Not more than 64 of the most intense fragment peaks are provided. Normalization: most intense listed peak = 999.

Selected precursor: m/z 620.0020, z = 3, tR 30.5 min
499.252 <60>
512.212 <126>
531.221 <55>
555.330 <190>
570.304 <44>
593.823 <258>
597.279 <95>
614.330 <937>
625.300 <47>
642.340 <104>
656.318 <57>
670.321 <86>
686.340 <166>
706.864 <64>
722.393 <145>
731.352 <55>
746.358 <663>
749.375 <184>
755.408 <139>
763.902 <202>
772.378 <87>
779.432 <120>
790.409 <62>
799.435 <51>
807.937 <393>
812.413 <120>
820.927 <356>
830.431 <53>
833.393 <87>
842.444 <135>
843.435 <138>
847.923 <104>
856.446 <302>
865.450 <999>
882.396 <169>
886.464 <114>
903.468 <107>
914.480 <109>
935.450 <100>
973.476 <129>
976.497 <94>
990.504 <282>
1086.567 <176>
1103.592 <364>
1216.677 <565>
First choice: KDGNNILLFRPEENAK
P(correct): 0.99
Molecular formula: C81H132N24O26; Calculated monoisotopic mass: 1856.9745 Da; Intensity explained: 61%; Bonds covered: 10 of 15; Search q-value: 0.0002
Peak identities:
y7 843.435
y8 990.504
y9 1103.592
y10 1216.677
y13 2+ 779.432
y14 2+ 807.937
y15 2+ 865.450
b7 755.408
b13 2+ 763.902
b14 2+ 820.927
b15 2+ 856.446
y8-NH3 973.476
y9-NH3 1086.567
b5-NH3 512.212
b6-NH3 625.300
b14-NH3 2+ 812.413
p-NH3 3+ 614.330

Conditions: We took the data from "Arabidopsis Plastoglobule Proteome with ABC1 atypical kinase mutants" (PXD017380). The sample was sourced from Arabidopsis thaliana. Sample details: strain: Col-0; time: 2.5 weeks growth; medium: soil, 16 hour photoperiod. Protease used: trypsin. Acquisition was done on Q Exactive.